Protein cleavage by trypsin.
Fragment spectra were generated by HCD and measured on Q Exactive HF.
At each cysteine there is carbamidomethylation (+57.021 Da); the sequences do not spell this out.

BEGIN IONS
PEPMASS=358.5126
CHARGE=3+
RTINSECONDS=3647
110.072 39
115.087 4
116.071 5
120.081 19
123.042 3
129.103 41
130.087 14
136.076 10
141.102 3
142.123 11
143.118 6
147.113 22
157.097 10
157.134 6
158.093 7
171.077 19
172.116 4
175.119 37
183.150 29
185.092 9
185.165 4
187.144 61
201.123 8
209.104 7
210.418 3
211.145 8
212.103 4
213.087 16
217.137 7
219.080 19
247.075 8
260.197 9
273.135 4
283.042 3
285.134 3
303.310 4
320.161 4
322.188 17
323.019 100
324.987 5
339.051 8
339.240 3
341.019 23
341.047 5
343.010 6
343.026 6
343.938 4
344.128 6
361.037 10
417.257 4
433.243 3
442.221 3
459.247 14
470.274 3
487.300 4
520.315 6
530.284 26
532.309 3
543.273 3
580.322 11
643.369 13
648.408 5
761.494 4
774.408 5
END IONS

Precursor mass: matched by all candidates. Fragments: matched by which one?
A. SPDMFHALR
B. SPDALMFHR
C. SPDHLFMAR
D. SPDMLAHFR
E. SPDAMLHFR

Candidate D: SPDMLAHFR.

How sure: 0.99
Interpreted peaks: {"110.072": "immonium H", "175.119": "y1", "530.284": "y4", "120.081": "immonium F", "322.188": "y2", "459.247": "y3", "643.369": "y5", "157.097": "a2", "185.092": "b2", "158.093": "y1-NH3", "344.128": "int. PDM", "774.408": "y6", "442.221": "y3-NH3"}